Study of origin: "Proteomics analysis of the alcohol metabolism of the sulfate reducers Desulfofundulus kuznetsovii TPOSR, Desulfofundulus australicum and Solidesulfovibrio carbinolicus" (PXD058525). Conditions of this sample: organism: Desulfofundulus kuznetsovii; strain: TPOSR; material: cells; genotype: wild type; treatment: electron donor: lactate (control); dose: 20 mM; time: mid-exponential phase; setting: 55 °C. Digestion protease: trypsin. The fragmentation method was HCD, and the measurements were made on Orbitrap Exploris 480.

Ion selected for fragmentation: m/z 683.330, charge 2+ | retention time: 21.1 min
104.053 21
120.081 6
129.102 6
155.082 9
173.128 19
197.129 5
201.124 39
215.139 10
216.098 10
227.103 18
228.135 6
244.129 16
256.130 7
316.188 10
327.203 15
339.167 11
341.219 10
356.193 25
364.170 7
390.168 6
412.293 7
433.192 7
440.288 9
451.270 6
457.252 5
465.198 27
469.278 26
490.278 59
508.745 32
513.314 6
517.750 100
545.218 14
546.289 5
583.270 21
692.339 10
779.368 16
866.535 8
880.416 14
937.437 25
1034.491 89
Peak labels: 517.75 is y(10)(2+); 1034.49 is y(10); 490.28 is y(4); 201.12 is b(2); 508.75 is y(10)-H2O(2+); 937.44 is y(9); 583.27 is y(11)(2+); 104.05 is imm. M; 173.13 is a(2); 779.37 is y(7); 880.42 is y(8); 545.22 is int. PGTSSD; 692.34 is y(6); 155.08 is int. PG; 256.13 is int. PGT; 120.08 is imm. F
Suggested sequence: SLMPGTSSDPAFR (confidence 0.99)
PTMs: none | Bonds covered: 7 of 12 | Measured neutral mass: 1364.645 Da | Peptide ends: one end was not made by the enzyme